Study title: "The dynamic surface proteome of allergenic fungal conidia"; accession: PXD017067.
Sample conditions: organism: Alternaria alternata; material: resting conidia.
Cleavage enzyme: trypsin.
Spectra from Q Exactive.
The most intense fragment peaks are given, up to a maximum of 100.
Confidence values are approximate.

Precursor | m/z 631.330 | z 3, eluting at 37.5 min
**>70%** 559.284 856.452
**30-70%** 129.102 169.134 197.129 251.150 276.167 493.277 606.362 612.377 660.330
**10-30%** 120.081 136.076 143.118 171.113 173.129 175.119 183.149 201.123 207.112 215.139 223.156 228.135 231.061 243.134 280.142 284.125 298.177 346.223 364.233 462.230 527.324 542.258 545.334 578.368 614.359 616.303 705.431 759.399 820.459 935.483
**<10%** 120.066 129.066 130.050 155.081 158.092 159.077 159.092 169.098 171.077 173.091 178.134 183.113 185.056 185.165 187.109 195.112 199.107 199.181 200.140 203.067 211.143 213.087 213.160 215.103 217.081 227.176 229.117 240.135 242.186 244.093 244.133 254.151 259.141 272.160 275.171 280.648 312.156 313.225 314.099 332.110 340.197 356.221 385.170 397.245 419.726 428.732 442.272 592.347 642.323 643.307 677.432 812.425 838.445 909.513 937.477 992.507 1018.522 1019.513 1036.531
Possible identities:
1) HLLELVDDTPVTPGETR (probable)
Molecular formula: C82H134N22O29
Monoisotopic mass: 1890.9687 Da
Share of listed intensity explained: 69%
Bond coverage: 14 of 16
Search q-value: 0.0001
Observed mass: 1890.968 Da
Annotation:
internal-PG 155.08
y1-NH3 158.09
internal-PV-CO 169.13
internal-TP-CO 171.11
internal-VT-CO 173.13
y1 175.12
internal-VT-H2O 183.11
internal-LV-CO 185.17
internal-VD-CO 187.11
internal-PV 197.13
internal-TP 199.11
internal-LL-CO 199.18
internal-VT 201.12
internal-DD-CO 203.07
internal-LV 213.16
internal-VD 215.10
internal-LE-CO 215.14
internal-DT 217.08
a2 223.16
internal-LL 227.18
internal-DD 231.06
internal-LE 243.13
b2 251.15
y2-NH3 259.14
y2 276.17
y5++ 280.14
internal-PGE 284.13
internal-TPV 298.18
internal-DDT-H2O 314.10
internal-DDT 332.11
b3-H2O 346.22
internal-LLE 356.22
b3 364.23
internal-TPGE 385.17
y8-H2O++ 419.73
y8++ 428.73
y4 462.23
b4 493.28
y5-NH3 542.26
y5 559.28
a5 578.37
b5 606.36
y6-H2O 642.32
y6-NH3 643.31
y6 660.33
a6 677.43
b6 705.43
y7 759.40
b7 820.46
y8-H2O 838.45
y8 856.45
b8 935.48
b9-H2O 1018.52
b9 1036.53